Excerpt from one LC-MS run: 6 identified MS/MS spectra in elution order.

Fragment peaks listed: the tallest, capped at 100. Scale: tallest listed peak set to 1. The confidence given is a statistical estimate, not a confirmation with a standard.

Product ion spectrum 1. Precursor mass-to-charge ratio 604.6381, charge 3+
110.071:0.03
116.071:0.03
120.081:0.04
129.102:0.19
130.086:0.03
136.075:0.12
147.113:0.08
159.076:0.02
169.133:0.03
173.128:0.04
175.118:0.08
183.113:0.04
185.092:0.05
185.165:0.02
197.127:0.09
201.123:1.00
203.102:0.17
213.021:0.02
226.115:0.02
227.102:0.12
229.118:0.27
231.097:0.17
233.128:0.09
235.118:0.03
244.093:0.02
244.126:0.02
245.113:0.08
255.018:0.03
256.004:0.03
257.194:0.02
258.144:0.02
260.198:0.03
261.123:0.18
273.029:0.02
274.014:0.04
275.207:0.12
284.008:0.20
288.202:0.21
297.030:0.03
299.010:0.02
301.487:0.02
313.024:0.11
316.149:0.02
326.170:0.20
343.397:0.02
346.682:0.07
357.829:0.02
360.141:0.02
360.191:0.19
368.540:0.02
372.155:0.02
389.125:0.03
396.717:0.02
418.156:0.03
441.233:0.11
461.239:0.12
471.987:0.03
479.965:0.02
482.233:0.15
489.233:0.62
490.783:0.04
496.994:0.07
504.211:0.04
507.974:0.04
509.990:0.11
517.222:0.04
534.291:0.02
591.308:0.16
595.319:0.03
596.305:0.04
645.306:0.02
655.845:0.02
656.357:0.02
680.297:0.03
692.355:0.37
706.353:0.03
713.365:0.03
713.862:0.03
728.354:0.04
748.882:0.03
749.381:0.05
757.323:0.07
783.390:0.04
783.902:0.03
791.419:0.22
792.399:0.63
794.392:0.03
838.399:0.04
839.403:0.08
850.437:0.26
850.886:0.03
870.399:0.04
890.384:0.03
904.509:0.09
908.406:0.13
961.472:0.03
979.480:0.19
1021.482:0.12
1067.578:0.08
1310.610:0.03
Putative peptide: DISADDKYIVTGSGDKK
Match probability: 0.99
Modifications: none | Theoretical neutral mass: 1810.8949 Da | Precursor mass error: -1.3 ppm | Species: Homo sapiens | Precursor neutral mass: 1810.892 Da
Fragment annotation:
147.113	y1
275.207	y2
534.291	y5
591.308	y6
692.355	y7
346.682	y7^2
791.419	y8
904.509	y9
1067.578	y10
655.845	y12^2
713.365	y13^2
748.882	y14^2
792.399	y15^2
229.118	b2
316.149	b3
908.406	b8
1021.482	b9
129.102	y1-H2O
130.086	y1-NH3
783.390	y15-H2O^2
890.384	b8-H2O
201.123	a2
159.076	internal SA
258.144	internal VTG
136.075	imm. Y
713.862	y13^2 isotope
749.381	y14^2 isotope

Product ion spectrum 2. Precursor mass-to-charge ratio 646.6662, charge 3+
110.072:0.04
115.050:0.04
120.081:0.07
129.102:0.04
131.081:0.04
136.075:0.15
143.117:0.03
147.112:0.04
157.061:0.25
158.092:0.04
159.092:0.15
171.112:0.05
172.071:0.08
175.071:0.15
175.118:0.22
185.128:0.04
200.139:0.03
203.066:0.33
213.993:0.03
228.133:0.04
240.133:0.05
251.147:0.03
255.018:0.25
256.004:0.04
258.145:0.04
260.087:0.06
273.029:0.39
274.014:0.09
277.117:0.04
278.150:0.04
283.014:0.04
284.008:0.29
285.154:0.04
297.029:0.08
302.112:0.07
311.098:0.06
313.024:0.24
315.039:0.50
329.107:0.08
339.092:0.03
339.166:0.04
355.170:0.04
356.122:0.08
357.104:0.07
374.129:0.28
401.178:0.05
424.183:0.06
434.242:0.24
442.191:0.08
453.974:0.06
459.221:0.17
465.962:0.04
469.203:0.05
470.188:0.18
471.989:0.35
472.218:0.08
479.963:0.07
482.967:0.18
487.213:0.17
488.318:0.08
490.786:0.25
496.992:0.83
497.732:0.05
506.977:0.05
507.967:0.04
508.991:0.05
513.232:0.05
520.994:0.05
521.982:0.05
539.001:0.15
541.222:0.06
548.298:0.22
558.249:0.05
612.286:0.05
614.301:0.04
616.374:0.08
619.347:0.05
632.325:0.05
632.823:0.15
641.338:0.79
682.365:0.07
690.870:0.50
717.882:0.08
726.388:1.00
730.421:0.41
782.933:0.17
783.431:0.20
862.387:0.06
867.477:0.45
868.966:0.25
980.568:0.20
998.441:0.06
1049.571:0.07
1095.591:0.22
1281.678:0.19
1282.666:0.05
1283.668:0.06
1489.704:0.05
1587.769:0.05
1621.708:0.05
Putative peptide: SDGNIAVWDLHNQTLVR
Match probability: 0.99
Modifications: none | Theoretical neutral mass: 1936.9755 Da | Precursor mass error: +0.6 ppm | Precursor neutral mass: 1936.977 Da
Fragment annotation:
175.118	y1
488.318	y4
616.374	y5
730.421	y6
867.477	y7
434.242	y7^2
980.568	y8
490.786	y8^2
1095.591	y9
548.298	y9^2
1281.678	y10
641.338	y10^2
690.870	y11^2
726.388	y12^2
782.933	y13^2
203.066	b2
260.087	b3
374.129	b4
487.213	b5
558.249	b6
158.092	y1-NH3
632.325	y10-H2O^2
632.823	y10-NH3^2
682.365	y11-NH3^2
717.882	y12-NH3^2
356.122	b4-H2O
357.104	b4-NH3
469.203	b5-H2O
470.188	b5-NH3
541.222	b6-NH3
175.071	a2
459.221	a5
143.117	internal AV-CO
171.112	internal AV
172.071	internal GN
185.128	internal IA
200.139	internal NI-CO
228.133	internal NI
251.147	internal LH
285.154	internal GNI
302.112	internal WD
401.178	internal VWD
472.218	internal AVWD
110.072	imm. H
159.092	imm. W
783.431	y13^2 isotope

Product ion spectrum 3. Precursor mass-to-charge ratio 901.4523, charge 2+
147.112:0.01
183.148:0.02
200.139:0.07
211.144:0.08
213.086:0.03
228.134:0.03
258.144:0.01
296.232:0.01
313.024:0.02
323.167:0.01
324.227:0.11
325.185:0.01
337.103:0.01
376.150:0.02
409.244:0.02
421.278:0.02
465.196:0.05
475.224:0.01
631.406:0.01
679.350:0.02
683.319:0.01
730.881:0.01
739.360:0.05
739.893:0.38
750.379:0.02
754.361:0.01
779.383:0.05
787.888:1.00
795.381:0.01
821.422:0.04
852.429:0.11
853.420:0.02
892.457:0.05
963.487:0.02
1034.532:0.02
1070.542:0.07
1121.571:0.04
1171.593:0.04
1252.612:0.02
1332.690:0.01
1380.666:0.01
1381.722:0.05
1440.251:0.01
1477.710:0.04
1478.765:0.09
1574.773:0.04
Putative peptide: NIPPQMSAAAAAAAAAYGR
Match probability: 0.99
Modifications: none | Theoretical neutral mass: 1800.8941 Da | Precursor mass error: -2.2 ppm | Species: Homo sapiens | Precursor neutral mass: 1800.890 Da
Fragment annotation:
679.350	y7
750.379	y8
821.422	y9
892.457	y10
963.487	y11
1034.532	y12
1121.571	y13
1252.612	y14
1380.666	y15
1477.710	y16
739.360	y16^2
1574.773	y17
787.888	y17^2
228.134	b2
325.185	b3
779.383	y17-NH3^2
200.139	a2
183.148	internal IP-CO
211.144	internal IP
323.167	internal PPQ

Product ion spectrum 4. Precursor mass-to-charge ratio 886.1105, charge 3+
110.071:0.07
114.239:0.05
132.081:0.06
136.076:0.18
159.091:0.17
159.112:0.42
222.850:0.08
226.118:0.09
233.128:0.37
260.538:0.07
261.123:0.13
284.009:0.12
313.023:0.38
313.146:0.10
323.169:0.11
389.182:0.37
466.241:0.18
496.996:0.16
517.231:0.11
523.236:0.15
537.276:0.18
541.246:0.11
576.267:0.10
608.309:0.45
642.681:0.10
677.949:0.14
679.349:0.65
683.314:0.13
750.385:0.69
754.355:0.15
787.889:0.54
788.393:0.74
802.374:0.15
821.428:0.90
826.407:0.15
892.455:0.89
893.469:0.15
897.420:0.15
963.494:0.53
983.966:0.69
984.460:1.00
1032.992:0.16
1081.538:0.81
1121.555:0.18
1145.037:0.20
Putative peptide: SPGAYAGLHNIPPQMSAAAAAAAAAYGR with an M+1 precursor
Match probability: 0.90
Modifications: none | Theoretical neutral mass: 2654.3024 Da | Species: Homo sapiens | Precursor neutral mass: 2655.310 Da (M+1 peak)
Fragment annotation:
466.241	y4
537.276	y5
608.309	y6
679.349	y7
750.385	y8
821.428	y9
892.455	y10
963.494	y11
1121.555	y13
787.889	y17^2
313.146	b4
1081.538	b11
802.374	b16-H2O^2
226.118	internal PQ
323.169	internal PPQ
389.182	internal PGAY
110.071	imm. H
136.076	imm. Y
788.393	y17^2 isotope

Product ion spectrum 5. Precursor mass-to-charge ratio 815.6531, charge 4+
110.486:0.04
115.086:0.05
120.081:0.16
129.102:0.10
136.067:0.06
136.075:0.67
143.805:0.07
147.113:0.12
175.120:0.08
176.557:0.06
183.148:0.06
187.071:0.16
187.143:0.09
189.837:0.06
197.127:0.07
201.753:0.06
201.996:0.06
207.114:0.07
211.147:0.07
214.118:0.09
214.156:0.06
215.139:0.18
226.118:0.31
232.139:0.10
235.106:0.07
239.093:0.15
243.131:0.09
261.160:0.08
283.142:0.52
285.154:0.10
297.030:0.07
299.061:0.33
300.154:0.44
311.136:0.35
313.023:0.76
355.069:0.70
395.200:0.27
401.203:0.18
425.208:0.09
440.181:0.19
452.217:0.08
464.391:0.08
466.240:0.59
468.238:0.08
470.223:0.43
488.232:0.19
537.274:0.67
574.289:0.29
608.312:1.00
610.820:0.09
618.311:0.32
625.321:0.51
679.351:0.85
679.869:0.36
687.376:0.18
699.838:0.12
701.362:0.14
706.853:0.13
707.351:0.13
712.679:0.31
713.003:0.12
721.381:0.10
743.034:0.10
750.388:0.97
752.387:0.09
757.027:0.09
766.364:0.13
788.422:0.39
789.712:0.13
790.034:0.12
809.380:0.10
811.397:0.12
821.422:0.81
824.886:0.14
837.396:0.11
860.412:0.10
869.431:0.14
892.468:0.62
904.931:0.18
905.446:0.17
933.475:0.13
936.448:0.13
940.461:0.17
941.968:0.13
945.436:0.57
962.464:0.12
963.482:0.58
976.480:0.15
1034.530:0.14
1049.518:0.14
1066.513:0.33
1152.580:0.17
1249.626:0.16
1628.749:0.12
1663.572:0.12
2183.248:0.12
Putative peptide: GELTSPGAAYAGLHNISPQMSAAAAAAAAAAAYGR with an M+1 precursor
Match probability: 0.90
Modifications: none | Theoretical neutral mass: 3257.5888 Da | Species: Homo sapiens | Precursor neutral mass: 3258.583 Da (M+1 peak)
Fragment annotation:
175.120	y1
232.139	y2
395.200	y3
466.240	y4
537.274	y5
608.312	y6
679.351	y7
750.388	y8
821.422	y9
892.468	y10
963.482	y11
1034.530	y12
187.071	b2
300.154	b3
401.203	b4
488.232	b5
470.223	b5-H2O
766.364	b9-H2O
811.397	b17-H2O^2
860.412	b18-NH3^2
187.143	internal LT-CO
197.127	internal LT-H2O
207.114	internal AY-CO
214.118	internal AAA
215.139	internal LT
226.118	internal PQ
235.106	internal AY
243.131	internal EL
285.154	internal AAAA
136.075	imm. Y

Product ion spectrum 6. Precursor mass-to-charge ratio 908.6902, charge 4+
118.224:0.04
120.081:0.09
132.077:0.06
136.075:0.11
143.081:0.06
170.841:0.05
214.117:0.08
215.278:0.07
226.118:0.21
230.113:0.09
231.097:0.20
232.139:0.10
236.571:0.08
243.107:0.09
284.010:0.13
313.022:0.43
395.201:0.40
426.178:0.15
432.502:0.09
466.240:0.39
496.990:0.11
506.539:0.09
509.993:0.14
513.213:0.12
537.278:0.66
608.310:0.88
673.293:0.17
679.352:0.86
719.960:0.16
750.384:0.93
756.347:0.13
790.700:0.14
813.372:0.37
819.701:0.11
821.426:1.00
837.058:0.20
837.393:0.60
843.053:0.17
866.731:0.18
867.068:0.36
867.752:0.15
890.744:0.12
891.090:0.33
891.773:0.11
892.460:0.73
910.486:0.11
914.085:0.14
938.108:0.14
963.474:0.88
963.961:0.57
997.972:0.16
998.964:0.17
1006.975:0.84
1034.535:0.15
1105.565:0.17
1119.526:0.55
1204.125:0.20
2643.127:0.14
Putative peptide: AGMNGELTSPGAAYAGLHNISPQMSAAAAAAAAAAAYGR
Match probability: 0.90
Modifications: none | Theoretical neutral mass: 3630.7307 Da | Precursor mass error: +0.3 ppm | Species: Homo sapiens | Precursor neutral mass: 3630.732 Da
Fragment annotation:
232.139	y2
395.201	y3
466.240	y4
537.278	y5
608.310	y6
679.352	y7
750.384	y8
821.426	y9
892.460	y10
1034.535	y12
1105.565	y13
673.293	b7
963.474	b20^2
1006.975	b21^2
1119.526	b23^2
997.972	b21-H2O^2
143.081	internal AA
214.117	internal AAA
226.118	internal PQ
230.113	internal SAA
136.075	imm. Y

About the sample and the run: Biological source: Homo sapiens. The data were collected using HCD fragmentation.